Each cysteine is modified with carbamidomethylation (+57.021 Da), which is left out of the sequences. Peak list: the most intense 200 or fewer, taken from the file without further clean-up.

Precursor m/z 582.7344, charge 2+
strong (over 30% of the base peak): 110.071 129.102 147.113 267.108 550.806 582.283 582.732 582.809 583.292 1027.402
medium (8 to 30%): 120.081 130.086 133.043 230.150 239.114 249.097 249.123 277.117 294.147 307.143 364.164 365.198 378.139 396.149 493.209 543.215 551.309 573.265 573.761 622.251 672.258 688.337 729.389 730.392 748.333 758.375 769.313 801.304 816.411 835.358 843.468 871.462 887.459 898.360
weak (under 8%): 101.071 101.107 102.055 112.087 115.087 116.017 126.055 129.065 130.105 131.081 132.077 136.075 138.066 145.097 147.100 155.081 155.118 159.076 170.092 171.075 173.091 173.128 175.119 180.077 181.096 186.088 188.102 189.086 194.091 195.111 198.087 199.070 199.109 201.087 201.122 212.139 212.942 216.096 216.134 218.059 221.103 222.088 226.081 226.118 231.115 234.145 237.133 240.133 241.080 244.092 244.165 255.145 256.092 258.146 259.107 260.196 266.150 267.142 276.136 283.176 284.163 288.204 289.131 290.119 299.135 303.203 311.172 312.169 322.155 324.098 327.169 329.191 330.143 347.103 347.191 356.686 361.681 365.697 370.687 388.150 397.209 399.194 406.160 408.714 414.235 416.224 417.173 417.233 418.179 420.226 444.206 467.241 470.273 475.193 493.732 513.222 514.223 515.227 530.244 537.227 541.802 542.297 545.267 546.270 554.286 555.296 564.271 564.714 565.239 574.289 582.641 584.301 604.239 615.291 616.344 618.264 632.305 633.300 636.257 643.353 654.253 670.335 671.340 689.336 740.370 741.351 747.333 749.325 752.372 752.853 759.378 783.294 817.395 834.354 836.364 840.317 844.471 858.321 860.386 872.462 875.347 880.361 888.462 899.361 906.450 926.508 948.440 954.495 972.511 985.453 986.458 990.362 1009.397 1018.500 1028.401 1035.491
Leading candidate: HEEFEEGCK
Assignment confidence: very strong, 99%
Not ruled out: none close
Modified residues: only the fixed ones
Calculated mass: 1163.4553 Da
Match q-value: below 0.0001
Organism: Mus musculus
Precursor neutral mass: 1163.454 Da
Fragment annotation:
m/z 147.113: y(1)
m/z 307.143: y(2)
m/z 364.164: y(3)
m/z 493.209: y(4)
m/z 622.251: y(5)
m/z 769.313: y(6)
m/z 898.360: y(7)
m/z 1027.402: y(8)
m/z 267.108: b(2)
m/z 396.149: b(3)
m/z 543.215: b(4)
m/z 672.258: b(5)
m/z 801.304: b(6)
m/z 858.321: b(7)
m/z 129.102: y(1)-H2O
m/z 130.086: y(1)-NH3
m/z 289.131: y(2)-H2O
m/z 290.119: y(2)-NH3
m/z 475.193: y(4)-H2O
m/z 604.239: y(5)-H2O
m/z 1009.397: y(8)-H2O
m/z 249.097: b(2)-H2O
m/z 378.139: b(3)-H2O
m/z 654.253: b(5)-H2O
m/z 783.294: b(6)-H2O
m/z 840.317: b(7)-H2O
m/z 239.114: a(2)
m/z 515.227: a(4)
m/z 582.732: parent²⁺
m/z 218.059: GC internal
m/z 249.123: EF-CO internal
m/z 259.107: EF-H2O internal
m/z 277.117: EF internal
m/z 347.103: EGC internal
m/z 388.150: EEF-H2O internal
m/z 406.160: EEF internal
m/z 101.107: Imm-K
m/z 102.055: Imm-E
m/z 110.071: Imm-H
m/z 120.081: Imm-F
m/z 133.043: Imm-C(cam)
m/z 130.105: y(1)-H2O 13C
m/z 899.361: y(7) 13C
m/z 1028.401: y(8) 13C

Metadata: The sample analysed here came from Mus musculus. Conditions of this sample: genotype: wild type; material: lung; extract: integral membrane fraction (carbonate-extracted); time: adult. The protein sample was treated with trypsin for digestion.